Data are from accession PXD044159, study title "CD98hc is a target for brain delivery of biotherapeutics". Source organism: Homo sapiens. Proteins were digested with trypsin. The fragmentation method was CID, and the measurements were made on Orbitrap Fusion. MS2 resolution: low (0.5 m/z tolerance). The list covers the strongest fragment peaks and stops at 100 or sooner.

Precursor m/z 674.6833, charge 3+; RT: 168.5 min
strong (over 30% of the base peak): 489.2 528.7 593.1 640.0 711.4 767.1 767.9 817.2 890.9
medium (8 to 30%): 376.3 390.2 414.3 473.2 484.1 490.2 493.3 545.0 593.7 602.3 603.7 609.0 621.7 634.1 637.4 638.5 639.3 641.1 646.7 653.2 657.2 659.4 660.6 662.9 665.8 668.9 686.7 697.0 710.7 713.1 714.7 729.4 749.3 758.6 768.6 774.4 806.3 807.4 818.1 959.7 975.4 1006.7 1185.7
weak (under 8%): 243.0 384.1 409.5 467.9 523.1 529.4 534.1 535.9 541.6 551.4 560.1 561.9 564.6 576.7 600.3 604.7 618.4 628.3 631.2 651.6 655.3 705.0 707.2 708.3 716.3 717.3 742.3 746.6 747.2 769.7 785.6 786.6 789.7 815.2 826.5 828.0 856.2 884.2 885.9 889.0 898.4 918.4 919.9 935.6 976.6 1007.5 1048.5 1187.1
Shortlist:
1. [TMT6plex]-LADQC[Carbamidomethyl]TGLQGFLVFHS (99%)
Precursor error: +1.8 ppm | Share of listed intensity explained: 30% | Cleavages seen: 13 of 15 | Measured neutral mass: 2021.028 Da | Cleavage: one end was not made by the enzyme | Order not shown by the fragments: L1-A2, H15-S16
Peak identities: 243.0 (y2), 390.2 (y3), 414.3 (b2), 467.9 (y8++), 489.2 (y4), 490.2 (y4 M+1), 529.4 (b3), 545.0 (b8++), 602.3 (y5), 603.7 (y11++), 609.0 (b9++), 637.4 (b10++), 657.2 (b4), 668.9 (precursor-H2O+++), 710.7 (b11++), 747.2 (y13++), 749.3 (y6), 767.1 (b12++), 806.3 (y7), 817.2 (b13++), 890.9 (b14++), 918.4 (b6), 975.4 (b7)